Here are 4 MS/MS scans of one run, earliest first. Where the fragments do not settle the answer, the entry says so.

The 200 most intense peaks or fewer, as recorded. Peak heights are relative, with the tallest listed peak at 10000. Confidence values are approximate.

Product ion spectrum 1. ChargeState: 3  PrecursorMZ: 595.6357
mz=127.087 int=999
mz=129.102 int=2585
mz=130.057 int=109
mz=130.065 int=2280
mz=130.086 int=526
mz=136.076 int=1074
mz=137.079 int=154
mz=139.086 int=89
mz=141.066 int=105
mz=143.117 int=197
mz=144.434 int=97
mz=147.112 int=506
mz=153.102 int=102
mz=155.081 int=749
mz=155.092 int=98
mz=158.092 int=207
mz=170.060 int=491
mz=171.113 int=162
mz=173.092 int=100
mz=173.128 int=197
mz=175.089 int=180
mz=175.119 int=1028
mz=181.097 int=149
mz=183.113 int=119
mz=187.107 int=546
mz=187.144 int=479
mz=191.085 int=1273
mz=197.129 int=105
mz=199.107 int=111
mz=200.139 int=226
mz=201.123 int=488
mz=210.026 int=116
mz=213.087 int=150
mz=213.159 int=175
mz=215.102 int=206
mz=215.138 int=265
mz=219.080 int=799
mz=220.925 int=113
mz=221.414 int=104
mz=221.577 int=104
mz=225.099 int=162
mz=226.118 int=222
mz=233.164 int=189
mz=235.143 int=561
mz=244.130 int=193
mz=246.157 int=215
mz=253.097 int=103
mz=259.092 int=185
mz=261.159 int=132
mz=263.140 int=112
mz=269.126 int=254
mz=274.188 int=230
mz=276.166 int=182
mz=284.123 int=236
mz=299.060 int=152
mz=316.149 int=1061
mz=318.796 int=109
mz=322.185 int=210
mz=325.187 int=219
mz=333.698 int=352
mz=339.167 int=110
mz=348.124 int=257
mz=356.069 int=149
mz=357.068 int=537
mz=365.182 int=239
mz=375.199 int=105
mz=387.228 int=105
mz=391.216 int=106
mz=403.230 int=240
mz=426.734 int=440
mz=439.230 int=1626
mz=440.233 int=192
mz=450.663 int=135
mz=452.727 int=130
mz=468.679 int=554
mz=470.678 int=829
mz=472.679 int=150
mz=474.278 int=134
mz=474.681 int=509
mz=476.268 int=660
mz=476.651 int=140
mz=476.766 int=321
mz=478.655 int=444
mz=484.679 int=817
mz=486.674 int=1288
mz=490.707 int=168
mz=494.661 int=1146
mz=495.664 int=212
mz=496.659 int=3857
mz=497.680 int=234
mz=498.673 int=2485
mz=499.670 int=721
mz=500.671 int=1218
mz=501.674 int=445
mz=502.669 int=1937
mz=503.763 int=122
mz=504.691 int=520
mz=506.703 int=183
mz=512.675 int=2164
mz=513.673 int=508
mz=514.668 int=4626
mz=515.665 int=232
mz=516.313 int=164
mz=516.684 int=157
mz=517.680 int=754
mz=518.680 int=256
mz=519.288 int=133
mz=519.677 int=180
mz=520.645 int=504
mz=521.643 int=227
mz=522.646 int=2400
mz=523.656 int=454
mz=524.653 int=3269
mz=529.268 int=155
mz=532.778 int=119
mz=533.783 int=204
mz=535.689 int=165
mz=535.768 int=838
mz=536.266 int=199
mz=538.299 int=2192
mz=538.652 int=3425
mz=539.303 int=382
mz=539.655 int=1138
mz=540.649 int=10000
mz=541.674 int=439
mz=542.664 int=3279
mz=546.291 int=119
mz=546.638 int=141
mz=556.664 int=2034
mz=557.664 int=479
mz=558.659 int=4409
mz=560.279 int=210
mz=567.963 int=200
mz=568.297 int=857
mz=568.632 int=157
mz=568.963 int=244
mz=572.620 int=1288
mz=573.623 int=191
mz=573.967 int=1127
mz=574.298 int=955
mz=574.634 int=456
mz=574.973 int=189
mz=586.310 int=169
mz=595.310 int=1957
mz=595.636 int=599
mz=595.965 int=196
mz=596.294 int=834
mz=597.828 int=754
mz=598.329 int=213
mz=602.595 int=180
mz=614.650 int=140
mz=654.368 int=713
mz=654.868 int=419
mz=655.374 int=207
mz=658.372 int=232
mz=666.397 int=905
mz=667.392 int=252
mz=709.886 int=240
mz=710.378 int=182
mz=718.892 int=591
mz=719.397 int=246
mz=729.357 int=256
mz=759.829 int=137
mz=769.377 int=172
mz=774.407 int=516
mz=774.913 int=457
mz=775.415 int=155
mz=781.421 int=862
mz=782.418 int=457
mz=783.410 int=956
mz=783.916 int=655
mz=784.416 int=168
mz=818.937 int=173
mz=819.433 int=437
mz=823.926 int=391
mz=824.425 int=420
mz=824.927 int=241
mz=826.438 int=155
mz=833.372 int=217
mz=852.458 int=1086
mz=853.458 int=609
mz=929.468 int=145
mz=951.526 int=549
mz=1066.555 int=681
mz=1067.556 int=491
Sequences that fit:
* M(ox)ASELLDVQDKVYTR as its M+1 isotope, 0.85
* anything else, 0.15
Mods: oxidation on M1
Bond coverage: 8 of 14
Assigned peaks:
  136.08 Imm-Y
  137.08 Imm-Y iso1
  155.08 b2-CH4SO
  158.09 y1-NH3
  175.12 y1
  191.09 a2
  219.08 b2
  276.17 y2
  325.19 y5-NH3²⁺
  333.70 y5²⁺
  391.22 y6²⁺
  439.23 y3
  440.23 y3 iso1
  538.30 y4
  539.30 y4 iso1
  546.29 y14³⁺
  573.97 prec-CH4SO³⁺
  574.30 prec-CH4SO³⁺ iso1
  574.63 prec-CH4SO³⁺ iso2
  574.97 prec-CH4SO³⁺ iso3
  666.40 y5
  774.41 y13-H2O²⁺
  774.91 y13-H2O²⁺ iso1
  775.42 y13-H2O²⁺ iso2
  781.42 y6
  782.42 y6 iso1
  783.41 y13²⁺
  783.92 y13²⁺ iso1
  784.42 y13²⁺ iso2
  818.94 y14²⁺
  819.43 y14²⁺ iso1

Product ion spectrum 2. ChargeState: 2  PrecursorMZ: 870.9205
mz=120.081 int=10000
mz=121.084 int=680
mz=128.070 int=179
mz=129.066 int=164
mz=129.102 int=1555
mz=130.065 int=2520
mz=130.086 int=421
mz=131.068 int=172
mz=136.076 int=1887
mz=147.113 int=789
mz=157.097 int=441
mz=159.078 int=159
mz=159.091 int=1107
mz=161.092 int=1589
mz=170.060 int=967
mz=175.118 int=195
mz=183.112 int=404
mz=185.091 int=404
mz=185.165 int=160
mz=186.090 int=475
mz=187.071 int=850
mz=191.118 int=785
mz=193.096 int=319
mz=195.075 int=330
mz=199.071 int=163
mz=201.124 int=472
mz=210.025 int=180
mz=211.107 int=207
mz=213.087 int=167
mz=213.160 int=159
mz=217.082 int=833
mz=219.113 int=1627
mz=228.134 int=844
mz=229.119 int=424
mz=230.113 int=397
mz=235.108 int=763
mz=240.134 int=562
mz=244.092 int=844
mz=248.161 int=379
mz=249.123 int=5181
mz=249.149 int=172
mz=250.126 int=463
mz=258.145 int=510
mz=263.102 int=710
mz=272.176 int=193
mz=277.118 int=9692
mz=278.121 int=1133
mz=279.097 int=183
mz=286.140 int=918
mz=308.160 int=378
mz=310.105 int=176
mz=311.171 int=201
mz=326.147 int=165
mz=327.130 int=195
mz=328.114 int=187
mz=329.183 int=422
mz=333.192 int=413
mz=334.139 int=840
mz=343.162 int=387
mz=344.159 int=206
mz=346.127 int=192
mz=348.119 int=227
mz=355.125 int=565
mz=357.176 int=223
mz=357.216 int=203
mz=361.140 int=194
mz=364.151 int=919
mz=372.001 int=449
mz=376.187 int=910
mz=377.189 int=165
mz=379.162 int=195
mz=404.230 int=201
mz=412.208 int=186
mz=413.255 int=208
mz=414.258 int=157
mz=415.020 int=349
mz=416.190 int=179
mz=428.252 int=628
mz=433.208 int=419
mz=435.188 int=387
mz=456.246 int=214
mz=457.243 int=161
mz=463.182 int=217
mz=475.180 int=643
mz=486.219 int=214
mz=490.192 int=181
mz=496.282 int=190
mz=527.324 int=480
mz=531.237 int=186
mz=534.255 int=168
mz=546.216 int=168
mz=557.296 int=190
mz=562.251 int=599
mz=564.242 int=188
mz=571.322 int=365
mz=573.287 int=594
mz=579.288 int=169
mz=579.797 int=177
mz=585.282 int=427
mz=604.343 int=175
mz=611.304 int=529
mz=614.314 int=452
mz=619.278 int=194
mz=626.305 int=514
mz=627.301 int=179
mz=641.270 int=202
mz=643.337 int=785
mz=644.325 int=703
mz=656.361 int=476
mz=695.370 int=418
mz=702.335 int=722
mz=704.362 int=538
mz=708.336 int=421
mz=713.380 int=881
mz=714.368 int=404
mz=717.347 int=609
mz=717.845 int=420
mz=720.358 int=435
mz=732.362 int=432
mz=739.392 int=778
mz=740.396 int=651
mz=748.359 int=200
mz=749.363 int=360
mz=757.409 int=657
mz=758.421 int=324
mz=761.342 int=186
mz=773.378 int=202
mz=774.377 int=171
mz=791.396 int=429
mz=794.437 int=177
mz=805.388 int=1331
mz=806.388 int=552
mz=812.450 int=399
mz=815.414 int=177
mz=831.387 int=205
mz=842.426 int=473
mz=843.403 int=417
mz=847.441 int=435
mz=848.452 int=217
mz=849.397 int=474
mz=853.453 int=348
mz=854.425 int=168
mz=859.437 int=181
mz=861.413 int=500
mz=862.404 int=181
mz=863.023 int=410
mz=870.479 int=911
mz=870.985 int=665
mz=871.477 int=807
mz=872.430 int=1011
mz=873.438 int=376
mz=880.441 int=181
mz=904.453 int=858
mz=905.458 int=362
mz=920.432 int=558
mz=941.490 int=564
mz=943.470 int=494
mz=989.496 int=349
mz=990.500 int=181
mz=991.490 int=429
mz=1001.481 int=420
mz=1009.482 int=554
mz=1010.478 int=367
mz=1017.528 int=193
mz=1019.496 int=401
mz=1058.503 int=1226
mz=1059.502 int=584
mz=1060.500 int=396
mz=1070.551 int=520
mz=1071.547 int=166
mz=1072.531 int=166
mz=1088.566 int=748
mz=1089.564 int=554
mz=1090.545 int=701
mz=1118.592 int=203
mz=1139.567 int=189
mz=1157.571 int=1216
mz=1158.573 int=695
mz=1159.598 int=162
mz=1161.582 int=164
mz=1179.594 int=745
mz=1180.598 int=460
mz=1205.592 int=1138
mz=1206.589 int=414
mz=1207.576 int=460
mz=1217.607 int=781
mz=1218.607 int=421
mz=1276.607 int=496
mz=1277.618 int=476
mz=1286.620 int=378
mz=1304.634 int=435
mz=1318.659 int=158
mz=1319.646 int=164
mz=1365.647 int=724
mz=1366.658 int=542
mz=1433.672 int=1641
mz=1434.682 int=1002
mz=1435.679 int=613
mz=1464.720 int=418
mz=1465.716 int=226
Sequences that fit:
* FEVGEGIEKVETDFAA, 0.99
Mods: none
Bond coverage: 13 of 15
Cleavage: one end was not made by the enzyme
Assigned peaks:
  120.08 Imm-F
  121.08 Imm-F iso1
  129.10 VG-CO internal
  157.10 VG internal
  159.08 GE-CO internal
  161.09 y2
  187.07 GE internal
  191.12 FA-CO internal
  199.07 TD-H2O internal
  201.12 EV-CO internal
  211.11 EV-H2O internal
  217.08 TD internal
  219.11 FA internal
  229.12 EV internal
  235.11 DF-CO internal
  240.13 EK-H2O internal
  244.09 GEG internal
  249.12 a2
  250.13 a2 iso1
  258.15 EK internal
  263.10 DF internal
  277.12 b2
  278.12 b2 iso1
  286.14 EVG internal
  308.16 y3
  328.11 ETD-H2O internal
  334.14 DFA internal
  343.16 VGEG internal
  346.13 ETD internal
  357.18 GEGI internal
  357.22 EKV internal
  364.15 TDF internal
  376.19 b3
  377.19 b3 iso1
  428.25 GIEK internal
  433.21 b4
  435.19 TDFA internal
  534.26 a5
  562.25 b5
  619.28 b6
  704.36 a7
  708.34 b13-H2O²⁺
  717.35 b13²⁺
  717.85 b13²⁺ iso1
  732.36 b7
  862.40 prec-NH3²⁺
  880.44 y8
  989.50 b9
  990.50 b9 iso1
  1009.48 y9
  1010.48 y9 iso1
  1070.55 b10-H2O
  1071.55 b10-H2O iso1
  1088.57 b10
  1089.56 b10 iso1
  1161.58 y11-H2O
  1179.59 y11
  1180.60 y11 iso1
  1217.61 b11
  1218.61 b11 iso1
  1318.66 b12
  1365.65 y13
  1366.66 y13 iso1
  1433.67 b13
  1434.68 b13 iso1
  1435.68 b13 iso2
  1464.72 y14
  1465.72 y14 iso1

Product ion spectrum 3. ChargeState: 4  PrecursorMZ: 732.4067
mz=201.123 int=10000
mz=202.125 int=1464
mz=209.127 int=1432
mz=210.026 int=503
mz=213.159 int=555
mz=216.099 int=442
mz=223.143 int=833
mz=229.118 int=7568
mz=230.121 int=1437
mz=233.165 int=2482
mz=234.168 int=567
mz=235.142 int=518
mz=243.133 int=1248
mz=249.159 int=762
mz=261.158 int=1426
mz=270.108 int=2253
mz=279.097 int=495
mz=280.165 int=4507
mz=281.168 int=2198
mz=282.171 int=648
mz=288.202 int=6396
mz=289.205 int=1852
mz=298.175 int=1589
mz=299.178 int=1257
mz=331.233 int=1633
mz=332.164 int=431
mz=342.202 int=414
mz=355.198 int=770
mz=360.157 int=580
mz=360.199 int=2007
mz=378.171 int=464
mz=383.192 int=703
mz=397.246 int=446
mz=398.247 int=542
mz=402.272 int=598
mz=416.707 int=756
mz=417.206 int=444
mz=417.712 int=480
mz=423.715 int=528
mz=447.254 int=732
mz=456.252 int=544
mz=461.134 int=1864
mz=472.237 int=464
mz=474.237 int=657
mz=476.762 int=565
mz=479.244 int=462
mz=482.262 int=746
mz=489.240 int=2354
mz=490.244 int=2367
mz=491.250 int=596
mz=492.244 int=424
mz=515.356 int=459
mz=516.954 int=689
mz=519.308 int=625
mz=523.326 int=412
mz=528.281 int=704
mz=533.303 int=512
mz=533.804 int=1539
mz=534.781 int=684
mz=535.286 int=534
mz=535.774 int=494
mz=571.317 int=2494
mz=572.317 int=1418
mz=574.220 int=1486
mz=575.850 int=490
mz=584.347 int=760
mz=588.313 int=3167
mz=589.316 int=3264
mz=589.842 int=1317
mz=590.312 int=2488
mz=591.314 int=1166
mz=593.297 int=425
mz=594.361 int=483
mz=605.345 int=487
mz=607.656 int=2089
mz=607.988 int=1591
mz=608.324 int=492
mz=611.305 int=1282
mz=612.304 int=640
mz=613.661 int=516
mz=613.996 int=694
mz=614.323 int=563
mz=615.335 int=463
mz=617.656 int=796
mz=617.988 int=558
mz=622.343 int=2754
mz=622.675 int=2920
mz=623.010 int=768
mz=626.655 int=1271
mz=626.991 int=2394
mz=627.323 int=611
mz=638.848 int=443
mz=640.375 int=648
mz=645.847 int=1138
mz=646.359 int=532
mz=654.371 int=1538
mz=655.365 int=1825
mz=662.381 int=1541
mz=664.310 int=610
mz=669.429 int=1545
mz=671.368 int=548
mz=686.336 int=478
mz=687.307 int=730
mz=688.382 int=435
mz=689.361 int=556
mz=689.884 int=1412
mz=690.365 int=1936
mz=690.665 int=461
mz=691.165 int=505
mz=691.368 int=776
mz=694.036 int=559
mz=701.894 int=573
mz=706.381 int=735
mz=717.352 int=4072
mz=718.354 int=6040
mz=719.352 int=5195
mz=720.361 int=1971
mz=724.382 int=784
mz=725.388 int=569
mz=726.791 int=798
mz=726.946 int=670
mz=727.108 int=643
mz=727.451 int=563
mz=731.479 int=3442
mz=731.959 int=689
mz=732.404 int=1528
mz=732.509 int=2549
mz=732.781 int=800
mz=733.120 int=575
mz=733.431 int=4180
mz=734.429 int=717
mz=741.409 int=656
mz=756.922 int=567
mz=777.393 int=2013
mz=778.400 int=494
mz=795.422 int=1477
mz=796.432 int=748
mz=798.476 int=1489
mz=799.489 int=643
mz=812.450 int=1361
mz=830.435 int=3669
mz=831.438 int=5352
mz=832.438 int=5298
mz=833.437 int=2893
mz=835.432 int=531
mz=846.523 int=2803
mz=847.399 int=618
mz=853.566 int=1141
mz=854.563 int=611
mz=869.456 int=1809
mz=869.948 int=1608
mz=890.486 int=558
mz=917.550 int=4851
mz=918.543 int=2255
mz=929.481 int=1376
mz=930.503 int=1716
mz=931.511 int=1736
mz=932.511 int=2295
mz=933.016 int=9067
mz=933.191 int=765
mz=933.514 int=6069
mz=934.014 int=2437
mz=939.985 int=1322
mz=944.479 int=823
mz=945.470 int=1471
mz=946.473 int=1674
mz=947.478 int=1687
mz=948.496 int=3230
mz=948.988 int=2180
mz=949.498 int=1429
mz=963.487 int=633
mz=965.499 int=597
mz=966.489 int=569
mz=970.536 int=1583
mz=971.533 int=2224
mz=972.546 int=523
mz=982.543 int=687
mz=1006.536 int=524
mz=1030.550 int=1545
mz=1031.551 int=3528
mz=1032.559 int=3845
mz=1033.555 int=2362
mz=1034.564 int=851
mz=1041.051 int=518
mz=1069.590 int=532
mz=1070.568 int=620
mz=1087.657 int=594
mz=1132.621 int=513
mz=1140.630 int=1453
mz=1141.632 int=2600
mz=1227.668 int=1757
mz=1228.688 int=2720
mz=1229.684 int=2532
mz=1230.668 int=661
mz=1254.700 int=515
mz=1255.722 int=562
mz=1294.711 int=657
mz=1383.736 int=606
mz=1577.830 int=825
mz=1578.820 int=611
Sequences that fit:
* RGEIKPGDVLIEATSGNTGIALAM(ox)IAALK as its M+1 isotope, 0.90
Mods: oxidation on M24
Bond coverage: 17 of 28
Assigned peaks:
  331.23 y3
  402.27 y4
  456.25 b4
  476.76 b9²⁺
  515.36 y5
  533.30 b10²⁺
  533.80 b10²⁺ iso1
  584.35 b5
  589.84 b11²⁺
  613.66 b18³⁺
  614.00 b18³⁺ iso1
  645.85 b12-NH3²⁺
  654.37 b12²⁺
  662.38 y6
  669.43 y7-CH4SO
  671.37 y14-H2O²⁺
  689.88 b13²⁺
  694.04 b21³⁺
  812.45 b16²⁺
  835.43 b8-H2O
  846.52 y8
  869.46 b17²⁺
  917.55 y9
  939.99 b19-NH3²⁺
  948.50 b19²⁺
  1031.55 b21-H2O²⁺
  1087.66 y11
  1132.62 b23²⁺

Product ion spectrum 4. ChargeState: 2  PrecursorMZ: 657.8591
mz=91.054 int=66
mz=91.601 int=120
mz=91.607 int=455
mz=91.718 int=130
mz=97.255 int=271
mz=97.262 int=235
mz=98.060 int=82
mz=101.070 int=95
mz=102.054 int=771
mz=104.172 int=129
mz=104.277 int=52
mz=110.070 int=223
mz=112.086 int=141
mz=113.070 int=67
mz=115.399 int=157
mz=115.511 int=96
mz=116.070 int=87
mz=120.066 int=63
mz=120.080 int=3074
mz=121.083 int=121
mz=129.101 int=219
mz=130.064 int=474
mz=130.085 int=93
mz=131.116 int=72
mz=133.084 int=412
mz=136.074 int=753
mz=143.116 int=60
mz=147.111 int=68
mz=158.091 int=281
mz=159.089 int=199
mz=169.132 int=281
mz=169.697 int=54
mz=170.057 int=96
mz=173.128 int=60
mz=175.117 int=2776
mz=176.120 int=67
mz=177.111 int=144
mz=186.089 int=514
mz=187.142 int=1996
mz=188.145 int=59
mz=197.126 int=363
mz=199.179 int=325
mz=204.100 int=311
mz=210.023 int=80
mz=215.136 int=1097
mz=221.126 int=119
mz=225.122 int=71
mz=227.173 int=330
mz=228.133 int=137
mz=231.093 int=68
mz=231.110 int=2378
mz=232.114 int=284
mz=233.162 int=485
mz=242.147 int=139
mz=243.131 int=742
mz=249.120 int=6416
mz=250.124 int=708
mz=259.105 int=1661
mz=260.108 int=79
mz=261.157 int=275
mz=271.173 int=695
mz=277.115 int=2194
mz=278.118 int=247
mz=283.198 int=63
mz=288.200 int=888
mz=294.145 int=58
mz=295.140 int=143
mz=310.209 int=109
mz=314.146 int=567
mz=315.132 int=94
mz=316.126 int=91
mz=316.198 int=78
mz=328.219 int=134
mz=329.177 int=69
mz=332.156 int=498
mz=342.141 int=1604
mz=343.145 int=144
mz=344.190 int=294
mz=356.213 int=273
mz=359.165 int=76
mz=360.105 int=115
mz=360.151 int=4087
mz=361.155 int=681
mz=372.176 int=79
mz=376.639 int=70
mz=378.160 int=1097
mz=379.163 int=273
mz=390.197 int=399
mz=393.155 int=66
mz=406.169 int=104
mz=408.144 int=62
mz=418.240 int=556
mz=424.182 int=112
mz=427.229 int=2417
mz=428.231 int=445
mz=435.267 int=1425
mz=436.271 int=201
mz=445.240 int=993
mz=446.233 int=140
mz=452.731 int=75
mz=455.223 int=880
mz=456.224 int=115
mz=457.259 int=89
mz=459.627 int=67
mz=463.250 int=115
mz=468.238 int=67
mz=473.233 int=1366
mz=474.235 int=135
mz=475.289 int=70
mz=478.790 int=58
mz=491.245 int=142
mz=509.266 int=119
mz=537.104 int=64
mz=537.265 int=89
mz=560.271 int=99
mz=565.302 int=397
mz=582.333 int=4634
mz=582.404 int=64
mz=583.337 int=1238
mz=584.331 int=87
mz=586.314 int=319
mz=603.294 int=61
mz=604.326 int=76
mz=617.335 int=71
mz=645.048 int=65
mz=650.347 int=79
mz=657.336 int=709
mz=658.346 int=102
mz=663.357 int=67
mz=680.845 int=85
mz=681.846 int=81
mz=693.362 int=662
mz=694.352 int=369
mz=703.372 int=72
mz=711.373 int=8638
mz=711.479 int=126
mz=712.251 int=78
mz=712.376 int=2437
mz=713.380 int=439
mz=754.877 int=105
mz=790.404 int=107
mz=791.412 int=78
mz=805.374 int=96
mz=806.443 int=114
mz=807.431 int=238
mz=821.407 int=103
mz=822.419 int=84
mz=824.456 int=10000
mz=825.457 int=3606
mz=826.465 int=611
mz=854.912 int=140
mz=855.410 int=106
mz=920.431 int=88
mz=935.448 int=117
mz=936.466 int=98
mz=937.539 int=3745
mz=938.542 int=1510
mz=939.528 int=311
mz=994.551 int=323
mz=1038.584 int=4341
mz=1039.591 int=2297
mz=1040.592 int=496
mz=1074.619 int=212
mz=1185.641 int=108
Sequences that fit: unassigned

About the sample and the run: The proteins underwent trypsin digestion. Precursor fragmentation: HCD.